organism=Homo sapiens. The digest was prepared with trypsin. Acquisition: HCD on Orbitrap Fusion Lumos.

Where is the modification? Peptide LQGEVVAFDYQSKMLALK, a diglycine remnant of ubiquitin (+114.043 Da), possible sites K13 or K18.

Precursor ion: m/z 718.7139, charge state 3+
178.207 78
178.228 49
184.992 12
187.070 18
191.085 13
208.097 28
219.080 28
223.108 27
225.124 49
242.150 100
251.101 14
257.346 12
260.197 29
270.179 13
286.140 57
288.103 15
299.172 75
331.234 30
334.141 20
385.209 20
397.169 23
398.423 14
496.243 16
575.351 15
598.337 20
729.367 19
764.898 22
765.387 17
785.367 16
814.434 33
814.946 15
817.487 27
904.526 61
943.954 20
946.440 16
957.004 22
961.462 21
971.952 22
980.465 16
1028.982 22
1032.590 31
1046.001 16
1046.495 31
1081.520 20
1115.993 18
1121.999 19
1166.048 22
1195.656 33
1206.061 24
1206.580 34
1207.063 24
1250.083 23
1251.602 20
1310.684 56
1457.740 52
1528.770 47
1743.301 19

With the modification at K13, the peptide reads LQGEVVAFDYQSK[GG]MLALK. The observation of y(2) at 260.197, y(3) at 331.234 and y(5) at 575.351 is consistent with K13 and inconsistent with K18.

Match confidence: 99%
Ions assigned: int(GE) 187.070; b(2)-NH3 225.124; b(2) 242.150; y(2) 260.197; int(VVA) 270.179; int(GEV) 286.140; b(3) 299.172; y(3) 331.234; int(AFD) 334.141; int(GEVV) 385.209; y(5) 575.351; y(9)^2 598.337; y(11)^2 729.367; y(12)^2 764.898; y(13)^2 814.434; y(6) 817.487; y(7) 904.526; y(16)^2 957.004; y(8) 1032.590; y(9) 1195.656; y(10) 1310.684; y(11) 1457.740; y(12) 1528.770